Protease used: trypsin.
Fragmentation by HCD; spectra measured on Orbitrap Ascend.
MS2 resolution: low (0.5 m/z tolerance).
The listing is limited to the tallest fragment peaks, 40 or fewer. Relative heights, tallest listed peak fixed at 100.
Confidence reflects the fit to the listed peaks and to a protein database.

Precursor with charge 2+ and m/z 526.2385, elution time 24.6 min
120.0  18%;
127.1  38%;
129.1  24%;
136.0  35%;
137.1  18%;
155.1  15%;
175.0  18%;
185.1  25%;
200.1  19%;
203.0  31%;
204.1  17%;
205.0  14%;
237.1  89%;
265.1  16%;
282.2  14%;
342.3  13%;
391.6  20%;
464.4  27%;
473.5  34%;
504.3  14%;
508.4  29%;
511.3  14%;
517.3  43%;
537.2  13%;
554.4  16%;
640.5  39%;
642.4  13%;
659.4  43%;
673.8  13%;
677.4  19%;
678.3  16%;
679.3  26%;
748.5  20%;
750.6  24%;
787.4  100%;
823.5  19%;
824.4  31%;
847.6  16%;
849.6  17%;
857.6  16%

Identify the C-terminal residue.
It is arginine (R).

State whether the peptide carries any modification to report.
Yes. What should be reported: a heavy SILAC label on R8.

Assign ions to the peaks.
imm(F) (120.0), imm(Y) (136.0), y1 (185.1), a2 (237.1), b2 (265.1), y2 (282.2), y4 (511.3), p-H2O^2+ (517.3), y5 (640.5), y6 (787.4)

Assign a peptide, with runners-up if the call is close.
TYFEDNPR(+10)
How sure: firm, 99%

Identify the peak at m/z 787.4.
The ion at m/z 787.4 is y6, corresponding to the last 6 residues (FEDNPR), charge 1+.